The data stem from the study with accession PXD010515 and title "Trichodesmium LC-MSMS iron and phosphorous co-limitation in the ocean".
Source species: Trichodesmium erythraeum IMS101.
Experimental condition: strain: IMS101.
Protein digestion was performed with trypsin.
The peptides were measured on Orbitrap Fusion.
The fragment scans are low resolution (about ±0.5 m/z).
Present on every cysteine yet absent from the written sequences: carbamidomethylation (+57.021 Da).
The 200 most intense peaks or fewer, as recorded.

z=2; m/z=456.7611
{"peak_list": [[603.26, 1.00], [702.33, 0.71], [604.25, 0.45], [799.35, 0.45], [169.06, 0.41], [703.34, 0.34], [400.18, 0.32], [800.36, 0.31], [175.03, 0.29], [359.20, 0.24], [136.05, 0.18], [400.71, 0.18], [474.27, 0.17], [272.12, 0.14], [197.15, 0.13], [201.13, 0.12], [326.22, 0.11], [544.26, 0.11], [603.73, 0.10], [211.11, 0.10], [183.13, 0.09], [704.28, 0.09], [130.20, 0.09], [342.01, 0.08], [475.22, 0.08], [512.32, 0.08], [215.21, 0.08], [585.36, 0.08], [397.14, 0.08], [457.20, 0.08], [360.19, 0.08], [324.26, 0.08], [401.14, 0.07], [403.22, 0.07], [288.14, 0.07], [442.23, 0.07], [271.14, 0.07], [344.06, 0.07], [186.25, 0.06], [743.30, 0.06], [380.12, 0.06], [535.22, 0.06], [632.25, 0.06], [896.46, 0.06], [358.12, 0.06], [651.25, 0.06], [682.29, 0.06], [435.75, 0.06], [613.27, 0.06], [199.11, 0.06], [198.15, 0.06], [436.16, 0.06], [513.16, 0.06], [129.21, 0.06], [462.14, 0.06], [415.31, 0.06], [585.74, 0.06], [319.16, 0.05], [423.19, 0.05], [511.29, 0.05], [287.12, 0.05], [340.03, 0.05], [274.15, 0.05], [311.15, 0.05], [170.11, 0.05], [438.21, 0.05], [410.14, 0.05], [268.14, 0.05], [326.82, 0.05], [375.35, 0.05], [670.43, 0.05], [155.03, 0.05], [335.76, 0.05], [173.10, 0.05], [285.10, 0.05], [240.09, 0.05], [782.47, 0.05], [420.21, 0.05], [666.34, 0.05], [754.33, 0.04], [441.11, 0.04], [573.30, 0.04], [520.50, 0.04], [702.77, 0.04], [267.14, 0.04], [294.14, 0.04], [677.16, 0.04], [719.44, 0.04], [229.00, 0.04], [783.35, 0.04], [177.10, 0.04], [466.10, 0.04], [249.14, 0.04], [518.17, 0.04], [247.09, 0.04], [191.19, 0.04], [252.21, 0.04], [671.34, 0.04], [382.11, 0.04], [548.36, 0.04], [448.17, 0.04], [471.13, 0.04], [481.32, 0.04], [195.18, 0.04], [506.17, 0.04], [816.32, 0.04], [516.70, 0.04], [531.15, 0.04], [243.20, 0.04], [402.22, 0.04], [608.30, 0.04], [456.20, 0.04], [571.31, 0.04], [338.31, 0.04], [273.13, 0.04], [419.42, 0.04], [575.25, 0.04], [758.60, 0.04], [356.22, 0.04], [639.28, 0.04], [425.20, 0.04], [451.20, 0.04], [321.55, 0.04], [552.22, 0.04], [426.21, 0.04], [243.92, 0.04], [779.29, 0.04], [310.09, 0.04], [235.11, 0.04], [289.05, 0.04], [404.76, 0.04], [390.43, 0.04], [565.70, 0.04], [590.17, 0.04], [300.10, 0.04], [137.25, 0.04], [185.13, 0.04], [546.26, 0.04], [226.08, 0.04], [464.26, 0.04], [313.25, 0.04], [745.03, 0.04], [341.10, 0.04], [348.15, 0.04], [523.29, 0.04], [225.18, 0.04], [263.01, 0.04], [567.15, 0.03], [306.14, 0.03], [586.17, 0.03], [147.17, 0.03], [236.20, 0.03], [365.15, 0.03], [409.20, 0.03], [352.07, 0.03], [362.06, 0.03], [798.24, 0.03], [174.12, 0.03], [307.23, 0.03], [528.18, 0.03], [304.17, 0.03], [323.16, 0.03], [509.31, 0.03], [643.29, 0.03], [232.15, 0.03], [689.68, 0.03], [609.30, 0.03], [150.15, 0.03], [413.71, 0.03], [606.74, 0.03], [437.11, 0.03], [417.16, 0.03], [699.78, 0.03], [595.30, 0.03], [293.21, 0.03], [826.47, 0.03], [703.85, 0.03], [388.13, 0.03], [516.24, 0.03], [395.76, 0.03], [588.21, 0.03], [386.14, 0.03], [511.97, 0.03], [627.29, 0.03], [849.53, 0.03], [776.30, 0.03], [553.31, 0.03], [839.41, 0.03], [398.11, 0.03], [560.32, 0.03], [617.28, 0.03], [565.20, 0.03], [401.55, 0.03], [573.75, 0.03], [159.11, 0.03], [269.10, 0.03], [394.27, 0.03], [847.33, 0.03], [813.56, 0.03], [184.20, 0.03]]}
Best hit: LEPGLEVR [85%]
Elemental formula: C40H69N11O13; Precursor mass error: +0.0 ppm; Matched intensity: 9%; Bond coverage: 4 of 7; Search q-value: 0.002; Organism: Trichodesmium erythraeum
Identified fragments:
y1 175.03
a2 215.21
y2 274.15
y7^2 400.18
y3 403.22
y7 799.35